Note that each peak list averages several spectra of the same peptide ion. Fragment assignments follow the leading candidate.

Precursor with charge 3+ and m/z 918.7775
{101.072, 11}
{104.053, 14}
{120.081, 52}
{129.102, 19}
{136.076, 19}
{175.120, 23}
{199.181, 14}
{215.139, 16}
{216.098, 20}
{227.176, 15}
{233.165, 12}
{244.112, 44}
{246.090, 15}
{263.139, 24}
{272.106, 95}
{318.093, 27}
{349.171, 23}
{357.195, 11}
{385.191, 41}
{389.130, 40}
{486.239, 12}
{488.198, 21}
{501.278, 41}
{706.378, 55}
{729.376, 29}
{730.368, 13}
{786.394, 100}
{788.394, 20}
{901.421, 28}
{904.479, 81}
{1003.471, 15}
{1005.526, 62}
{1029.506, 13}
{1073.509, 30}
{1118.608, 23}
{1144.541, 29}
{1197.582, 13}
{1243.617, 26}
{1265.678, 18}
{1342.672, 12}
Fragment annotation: y(3) +SDK 349.17, y(6) +PFI 706.38, y(8) +PT 904.48, y(9) +T 1005.53, y(10) +I 1118.61, y(11) +F 1265.68, b(3) +SDD 318.09, b(4) +A 389.13, b(5) +V 488.20, y(1)-18 129.10, imm M 104.05, imm F 120.08
Peptide: SDDAVGGN[+0.9840]AMAVASLEFITPTPFISDK (90%)
Molecular formula: C121H188N28O43S; Bond coverage: 9 of 26; From protein: Outer membrane protein assembly factor BamA (bamA, P0A940); Position in protein: 702-728

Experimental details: Organism(s): Escherichia coli. Dissociation method: HCD.